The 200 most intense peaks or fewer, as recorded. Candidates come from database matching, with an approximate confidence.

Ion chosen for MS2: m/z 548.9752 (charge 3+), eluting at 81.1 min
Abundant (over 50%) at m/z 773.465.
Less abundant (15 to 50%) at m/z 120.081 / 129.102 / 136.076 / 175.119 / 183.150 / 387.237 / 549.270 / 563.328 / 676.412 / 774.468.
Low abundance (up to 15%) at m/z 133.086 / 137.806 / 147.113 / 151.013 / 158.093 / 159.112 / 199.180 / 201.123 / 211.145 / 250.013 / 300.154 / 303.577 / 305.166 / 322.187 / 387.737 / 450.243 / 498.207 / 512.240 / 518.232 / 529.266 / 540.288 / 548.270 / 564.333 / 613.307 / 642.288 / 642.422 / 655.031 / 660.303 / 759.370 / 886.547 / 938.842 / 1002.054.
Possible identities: {"QLADTMVLPIIQFR": "99%"}
Mods: none
Chemical formula: C75H125N19O20S
Share of listed intensity explained: 66%
Backbone bonds with an ion: 9 of 13
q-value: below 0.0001
From protein: DCC-interacting protein 13-beta (APPL2, Q1RMW4)
Observed mass: 1643.904 Da
Peaks accounted for:
  120.081 F immonium
  158.093 y1-NH3
  175.119 y1
  183.150 int LP-CO
  211.145 int LP
  300.154 int LAD
  322.187 y2
  387.237 y6(2+)
  387.737 y6(2+) iso1
  450.243 y3
  512.240 b5-NH3
  529.266 b5
  563.328 y4
  564.333 y4 iso1
  642.288 b6-H2O
  660.303 b6
  676.412 y5
  759.370 b7
  773.465 y6
  774.468 y6 iso1
  886.547 y7

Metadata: Source species: Bos taurus. Sample details: strain: German Holstein; material: kidney cortex and medulla; medium: total mixed ration, 15% crude protein. The peptides come from proteins digested with trypsin. The mass spectrometer used for acquisition was Q Exactive HF.